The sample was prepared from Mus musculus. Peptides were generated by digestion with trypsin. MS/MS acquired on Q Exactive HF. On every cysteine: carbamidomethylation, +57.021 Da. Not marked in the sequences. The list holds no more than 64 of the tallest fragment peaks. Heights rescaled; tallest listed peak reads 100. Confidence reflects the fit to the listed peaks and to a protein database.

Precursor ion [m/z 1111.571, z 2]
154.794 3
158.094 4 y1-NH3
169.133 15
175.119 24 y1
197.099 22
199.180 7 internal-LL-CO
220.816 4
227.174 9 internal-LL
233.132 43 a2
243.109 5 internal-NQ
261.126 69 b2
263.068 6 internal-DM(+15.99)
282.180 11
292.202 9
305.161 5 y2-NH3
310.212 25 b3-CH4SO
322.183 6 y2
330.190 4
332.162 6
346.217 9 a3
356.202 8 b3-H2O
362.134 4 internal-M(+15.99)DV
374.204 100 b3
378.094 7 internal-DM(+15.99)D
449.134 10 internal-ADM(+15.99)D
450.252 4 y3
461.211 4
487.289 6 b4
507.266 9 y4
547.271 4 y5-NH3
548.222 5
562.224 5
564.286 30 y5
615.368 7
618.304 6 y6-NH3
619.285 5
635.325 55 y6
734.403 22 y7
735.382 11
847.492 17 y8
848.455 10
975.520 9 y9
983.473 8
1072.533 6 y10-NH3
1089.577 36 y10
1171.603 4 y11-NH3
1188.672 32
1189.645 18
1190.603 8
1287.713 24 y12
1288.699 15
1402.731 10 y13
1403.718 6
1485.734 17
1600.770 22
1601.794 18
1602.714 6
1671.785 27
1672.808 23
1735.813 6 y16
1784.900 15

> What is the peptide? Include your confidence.
M(+15.99)LLLADM(+15.99)DVVNQLVAGGQFR
Reliability: almost certain

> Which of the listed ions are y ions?
y1, y2, y3, y4, y5, y6, y7, y8, y9, y10, y12, y13 and y16.

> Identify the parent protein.
Synaptophysin (Syp, Q62277), residues 1 to 20.

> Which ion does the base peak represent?
The ion observed at m/z 374.204 is b3. It represents the first 3 residues (MLL), charge 1+.